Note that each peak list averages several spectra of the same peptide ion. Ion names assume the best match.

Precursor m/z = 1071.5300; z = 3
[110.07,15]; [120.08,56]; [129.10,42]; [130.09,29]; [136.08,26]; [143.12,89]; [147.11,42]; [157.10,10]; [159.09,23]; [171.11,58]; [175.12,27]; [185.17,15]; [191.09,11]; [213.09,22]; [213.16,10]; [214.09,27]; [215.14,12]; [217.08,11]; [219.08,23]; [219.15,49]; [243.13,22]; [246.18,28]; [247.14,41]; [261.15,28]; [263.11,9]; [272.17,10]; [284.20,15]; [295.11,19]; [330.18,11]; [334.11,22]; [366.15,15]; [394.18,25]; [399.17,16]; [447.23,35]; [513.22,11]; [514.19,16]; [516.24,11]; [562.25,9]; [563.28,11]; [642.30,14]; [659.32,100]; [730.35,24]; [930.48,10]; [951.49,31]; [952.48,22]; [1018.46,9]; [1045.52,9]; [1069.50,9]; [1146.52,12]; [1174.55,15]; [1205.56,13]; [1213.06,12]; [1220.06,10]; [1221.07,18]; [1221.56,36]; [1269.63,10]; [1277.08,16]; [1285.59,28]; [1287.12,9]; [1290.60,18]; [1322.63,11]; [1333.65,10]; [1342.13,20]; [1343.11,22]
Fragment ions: 147.11 [y1 +K], 261.15 [y2 +N], 447.23 [y3 +W], 562.25 [y4 +D], 659.32 [y5 +P], 730.35 [y6 +A], 930.48 [y8 +SL], 1045.52 [y9 +D], 1174.55 [y10 +E], 129.10 [y1-H2O], 130.09 [y1-NH3], 642.30 [y5-NH3], 1205.56 [y21-NH3++], 334.11 [internal M[Oxidation]AD], 366.15 [internal FM[Oxidation]A], 394.18 [internal VFM[Oxidation]], 399.17 [internal PDW], 513.22 [internal PDWN], 120.08 [imm(F)], 159.09 [imm(W)]
Peptide: KM[Oxidation]VINALNANVKVFM[Oxidation]ADFEDSLAPDWNK (0.90)
Mods: oxidation on M2 and oxidation on M15
Matched intensity: 37%
Source protein: Malate synthase A (aceB, P08997)
Location: 101-128
Taxon: Escherichia coli

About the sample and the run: Taxonomy: Escherichia coli. Ion dissociation was performed by HCD.